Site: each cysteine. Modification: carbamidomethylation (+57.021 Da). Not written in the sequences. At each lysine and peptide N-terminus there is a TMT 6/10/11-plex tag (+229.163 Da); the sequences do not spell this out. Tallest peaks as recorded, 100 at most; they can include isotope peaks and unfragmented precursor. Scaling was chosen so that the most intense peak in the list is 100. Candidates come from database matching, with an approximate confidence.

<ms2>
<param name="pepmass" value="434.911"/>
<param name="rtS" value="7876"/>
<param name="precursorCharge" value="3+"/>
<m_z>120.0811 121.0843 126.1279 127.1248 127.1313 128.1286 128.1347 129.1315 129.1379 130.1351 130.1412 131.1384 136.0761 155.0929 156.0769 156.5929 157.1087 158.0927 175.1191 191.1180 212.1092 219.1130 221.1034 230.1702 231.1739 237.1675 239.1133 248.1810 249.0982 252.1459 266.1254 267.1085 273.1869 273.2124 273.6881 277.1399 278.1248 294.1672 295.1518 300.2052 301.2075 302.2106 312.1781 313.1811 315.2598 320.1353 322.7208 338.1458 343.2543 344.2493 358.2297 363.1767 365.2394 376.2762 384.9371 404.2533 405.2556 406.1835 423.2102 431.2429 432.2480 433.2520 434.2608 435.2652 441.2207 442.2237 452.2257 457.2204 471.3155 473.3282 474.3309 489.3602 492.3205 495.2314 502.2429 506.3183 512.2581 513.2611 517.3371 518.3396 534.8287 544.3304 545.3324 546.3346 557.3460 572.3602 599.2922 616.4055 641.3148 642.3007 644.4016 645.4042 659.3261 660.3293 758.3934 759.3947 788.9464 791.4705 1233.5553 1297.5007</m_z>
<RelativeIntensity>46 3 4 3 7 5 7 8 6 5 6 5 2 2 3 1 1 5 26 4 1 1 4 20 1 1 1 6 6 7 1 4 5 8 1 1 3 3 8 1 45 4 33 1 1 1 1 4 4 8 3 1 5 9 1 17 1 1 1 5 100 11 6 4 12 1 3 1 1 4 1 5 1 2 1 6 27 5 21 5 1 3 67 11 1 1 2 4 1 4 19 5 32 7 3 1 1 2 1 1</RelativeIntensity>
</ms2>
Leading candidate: AMLVFAEHR
Posterior probability: 0.99
Calculated monoisotopic mass: 1301.7117 Da
Bond coverage: 8 of 8
Protein match: Lysosomal Pro-X carboxypeptidase (PRCP, P42785)
Position in protein: 115-123
Neutral mass: 1301.711 Da
Stretches of unproven order: none
Peak identities:
  175.12 y1
  312.18 y2
  156.59 y2^2
  441.22 y3
  512.26 y4
  659.33 y5
  758.39 y6
  301.21 b1
  432.25 b2
  545.33 b3
  644.40 b4
  791.47 b5
  157.11 y1-18
  158.09 y1-17
  294.17 y2-18
  295.15 y2-17
  423.21 y3-18
  212.11 y3-18^2
  495.23 y4-17
  641.31 y5-18
  642.30 y5-17
  273.21 a1
  404.25 a2
  517.34 a3
  616.41 a4
  191.12 int(FA-28)
  219.11 int(FA)
  239.11 int(EH-28)
  249.10 int(EH-18)
  267.11 int(EH)
  320.14 int(AEH-18)
  338.15 int(AEH)
  120.08 immonium F
  230.17 tag ion
  126.13 reporter ion
  127.12 reporter ion
  127.13 reporter ion
  128.13 reporter ion
  128.13 reporter ion
  129.13 reporter ion
  129.14 reporter ion
  130.14 reporter ion
  130.14 reporter ion
  131.14 reporter ion
  121.08 immonium F 13C
  231.17 tag ion 13C
  302.21 b1 13C
  313.18 y2 13C
  405.26 a2 13C
  433.25 b2 13C
  442.22 y3 13C
  513.26 y4 13C
  518.34 a3 13C
  546.33 b3 13C
  645.40 b4 13C
  660.33 y5 13C
  759.39 y6 13C

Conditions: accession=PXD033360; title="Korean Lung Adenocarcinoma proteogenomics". The sample comes from Homo sapiens. Conditions of this sample: material: lung tissue; clinical group: never-smoker lung adenocarcinoma without EGFR or ALK alteration; extract: tryptic peptides, high-pH reversed-phase fraction, global proteome; fraction: 19. For digestion, trypsin was used. Spectra were recorded on Q Exactive using HCD fragmentation.